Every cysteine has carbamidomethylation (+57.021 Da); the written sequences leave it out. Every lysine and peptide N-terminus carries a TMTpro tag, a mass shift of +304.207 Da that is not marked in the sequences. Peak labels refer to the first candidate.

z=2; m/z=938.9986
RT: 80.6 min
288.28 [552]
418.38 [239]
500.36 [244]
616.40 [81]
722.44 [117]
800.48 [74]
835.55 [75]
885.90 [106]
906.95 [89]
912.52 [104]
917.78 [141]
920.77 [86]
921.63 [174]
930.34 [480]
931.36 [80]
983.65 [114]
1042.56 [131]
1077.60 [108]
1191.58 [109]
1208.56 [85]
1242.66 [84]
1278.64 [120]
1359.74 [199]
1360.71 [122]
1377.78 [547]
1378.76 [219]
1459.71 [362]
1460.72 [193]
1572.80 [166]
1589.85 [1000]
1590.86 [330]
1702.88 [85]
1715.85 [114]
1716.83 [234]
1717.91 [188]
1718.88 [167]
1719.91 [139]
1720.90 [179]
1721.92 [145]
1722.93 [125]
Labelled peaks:
288.28  y2+ +IR
500.36  y4+ +PD
800.48  y7+ +NSV
1042.56  y9+ +NQ
1242.66  y11+ +SL
1459.71  y13+ +GC
418.38  b1+ +L
722.44  b4+ +GCS
835.55  b5+ +L
1077.60  b7+ +NQ
1191.58  b8+ +N
1278.64  b9+ +S
1377.78  b10+ +V
1589.85  b12+ +PD
1702.88  b13+ +I
1359.74  b10-H2O+
1572.80  b12-NH3+
921.63  a6+
930.34  precursor-H2O++
1378.76  b10+ 13C
1460.72  y13+ 13C
1590.86  b12+ 13C
ID: LGCSLNQNSVPDIR - 99%
Calculated monoisotopic mass: 1875.9797 Da; Bonds covered: 10 of 13; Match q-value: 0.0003; Observed mass: 1875.983 Da

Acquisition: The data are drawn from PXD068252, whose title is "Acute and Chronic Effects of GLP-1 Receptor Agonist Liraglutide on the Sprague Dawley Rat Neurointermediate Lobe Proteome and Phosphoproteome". The sample comes from Rattus norvegicus. Study of how the GLP-1 receptor agonist liraglutide changes the proteome and phosphoproteome of the rat neurointermediate lobe of the pituitary. Male and female rats received liraglutide or saline vehicle, either once (4 h) or daily for 14 days. Samples were TMT-labelled, pooled and fractionated. The sample: material: neurointermediate lobe of pituitary; strain: Sprague Dawley; fraction: 12. Peptides were produced with trypsin as the protease. Data were collected with CID fragmentation on Orbitrap Fusion Lumos. The fragment scans are low resolution (about ±0.5 m/z).